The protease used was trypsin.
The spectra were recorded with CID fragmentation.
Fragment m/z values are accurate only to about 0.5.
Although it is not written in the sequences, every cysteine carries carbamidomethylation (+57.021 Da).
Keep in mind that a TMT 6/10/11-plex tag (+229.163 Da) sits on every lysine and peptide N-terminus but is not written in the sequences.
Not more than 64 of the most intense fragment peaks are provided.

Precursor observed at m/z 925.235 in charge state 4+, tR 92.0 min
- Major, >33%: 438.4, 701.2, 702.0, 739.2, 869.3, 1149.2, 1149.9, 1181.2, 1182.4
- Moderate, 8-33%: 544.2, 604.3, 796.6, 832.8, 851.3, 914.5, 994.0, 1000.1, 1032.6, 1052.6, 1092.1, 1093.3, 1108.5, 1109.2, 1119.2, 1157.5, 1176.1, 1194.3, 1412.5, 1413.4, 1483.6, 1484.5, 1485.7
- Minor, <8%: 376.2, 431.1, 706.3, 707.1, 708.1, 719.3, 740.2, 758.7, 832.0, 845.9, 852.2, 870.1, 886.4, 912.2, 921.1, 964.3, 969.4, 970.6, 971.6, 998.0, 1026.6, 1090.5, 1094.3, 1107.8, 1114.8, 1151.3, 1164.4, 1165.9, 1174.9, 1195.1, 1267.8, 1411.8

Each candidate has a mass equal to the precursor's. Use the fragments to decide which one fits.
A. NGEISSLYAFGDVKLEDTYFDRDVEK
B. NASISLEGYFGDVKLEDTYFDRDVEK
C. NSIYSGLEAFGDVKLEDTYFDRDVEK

C, that is, NSIYSGLEAFGDVKLEDTYFDRDVEK.

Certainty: secure
Peaks accounted for: {"376.2": "y1", "431.1": "b2", "438.4": "y5++", "544.2": "b3", "604.3": "y3", "719.3": "y4", "739.2": "y14+++", "796.6": "y16+++", "851.3": "b6", "869.3": "y18+++", "964.3": "b7", "970.6": "b14++", "994.0": "b22+++", "998.0": "y22+++", "1032.6": "b23+++", "1052.6": "y23+++", "1108.5": "y14++ or b25+++", "1119.2": "y25+++", "1149.2": "b17++", "1164.4": "b9", "1165.9": "y15++", "1194.3": "y16++", "1267.8": "y17++", "1412.5": "b21++", "1483.6": "b12", "1484.5": "b12 13C"}